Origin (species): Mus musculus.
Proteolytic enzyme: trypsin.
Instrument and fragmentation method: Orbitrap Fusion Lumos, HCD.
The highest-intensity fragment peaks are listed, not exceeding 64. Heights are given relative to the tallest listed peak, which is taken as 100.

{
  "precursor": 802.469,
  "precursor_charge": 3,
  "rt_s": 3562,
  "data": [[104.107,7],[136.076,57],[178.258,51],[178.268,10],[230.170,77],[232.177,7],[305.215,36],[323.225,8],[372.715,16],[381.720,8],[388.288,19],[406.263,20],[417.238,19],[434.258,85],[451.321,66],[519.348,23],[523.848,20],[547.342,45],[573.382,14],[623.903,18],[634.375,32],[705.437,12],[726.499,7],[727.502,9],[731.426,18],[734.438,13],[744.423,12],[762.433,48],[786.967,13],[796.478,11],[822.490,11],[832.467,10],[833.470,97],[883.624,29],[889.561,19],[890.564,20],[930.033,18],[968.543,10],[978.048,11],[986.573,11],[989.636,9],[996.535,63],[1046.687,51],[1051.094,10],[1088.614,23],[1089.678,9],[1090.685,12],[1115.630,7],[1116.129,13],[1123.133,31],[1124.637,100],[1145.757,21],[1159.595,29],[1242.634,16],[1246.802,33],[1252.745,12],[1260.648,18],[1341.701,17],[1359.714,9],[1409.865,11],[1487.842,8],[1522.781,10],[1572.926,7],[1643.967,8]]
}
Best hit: [TMTpro]-EISQAYYTVYK[TMTpro]K[TMTpro] (prob. 99%)
Modified residues: a TMTpro tag on the N-terminus, a TMTpro tag on K11 and a TMTpro tag on K12 | Calculated monoisotopic mass: 2404.3824 Da | Backbone bonds with an ion: 11 of 11 | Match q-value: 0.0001 | Organism: Mus musculus | Order not fixed by the main ion series: none
Peak labels: 451.321 [y1]; 883.624 [y2]; 1046.687 [y3]; 523.848 [y3++]; 1145.757 [y4]; 573.382 [y4++]; 1246.802 [y5]; 623.903 [y5++]; 1409.865 [y6]; 705.437 [y6++]; 1572.926 [y7]; 786.967 [y7++]; 1643.967 [y8]; 822.490 [y8++]; 930.033 [y10++]; 986.573 [y11++]; 434.258 [b1]; 547.342 [b2]; 634.375 [b3]; 762.433 [b4]; 833.470 [b5]; 996.535 [b6]; 1159.595 [b7]; 1260.648 [b8]; 1359.714 [b9]; 1522.781 [b10]; 978.048 [b11++]; 744.423 [b4-H2O]; 1242.634 [b8-H2O]; 1341.701 [b9-H2O]; 406.263 [a1]; 519.348 [a2]; 734.438 [a4]; 968.543 [a6]; 136.076 [imm(Y)]; 305.215 [tag ion]